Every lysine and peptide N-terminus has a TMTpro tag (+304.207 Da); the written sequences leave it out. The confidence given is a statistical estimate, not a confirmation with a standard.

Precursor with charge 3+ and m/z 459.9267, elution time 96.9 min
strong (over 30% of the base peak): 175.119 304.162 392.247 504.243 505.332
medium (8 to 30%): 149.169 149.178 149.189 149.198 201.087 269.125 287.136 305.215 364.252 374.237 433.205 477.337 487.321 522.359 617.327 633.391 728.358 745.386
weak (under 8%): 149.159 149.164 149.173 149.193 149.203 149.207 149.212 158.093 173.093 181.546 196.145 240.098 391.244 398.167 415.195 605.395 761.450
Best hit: SLQQLAEER
Certainty: confident, 99%
Modified residues: only the fixed ones | Formula: C52[13C]7H101N15[15N]2O20 | Monoisotopic mass: 1376.7584 Da | Intensity explained: 71% | Bonds covered: 8 of 8 | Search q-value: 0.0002 | Source protein: Spectrin alpha chain, non-erythrocytic 1 (Sptan1, P16546) | Organism: Mus musculus | Precursor neutral mass: 1376.758 Da | Stretches of unproven order: none
Interpreted peaks:
- y1, 175.119
- y2, 304.162
- y3, 433.205
- y4, 504.243
- y5, 617.327
- y6, 745.386
- b1, 392.247
- b2, 505.332
- b3, 633.391
- b4, 761.450
- y1-NH3, 158.093
- y2-NH3, 287.136
- y3-H2O, 415.195
- y6-NH3, 728.358
- b2-H2O, 487.321
- a1, 364.252
- a2, 477.337
- a3, 605.395
- internal-AE-CO, 173.093
- internal-AE, 201.087
- tag ion, 305.215

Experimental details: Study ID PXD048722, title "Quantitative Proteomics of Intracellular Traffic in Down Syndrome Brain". Species sampled: Mus musculus. The sample: strain: Ts65Dn x B6C3F1 offspring; material: cerebral cortex synaptic fraction; extract: Triton-insoluble synaptic fraction. Protease: trypsin. Tandem mass spectra were obtained on Orbitrap Fusion.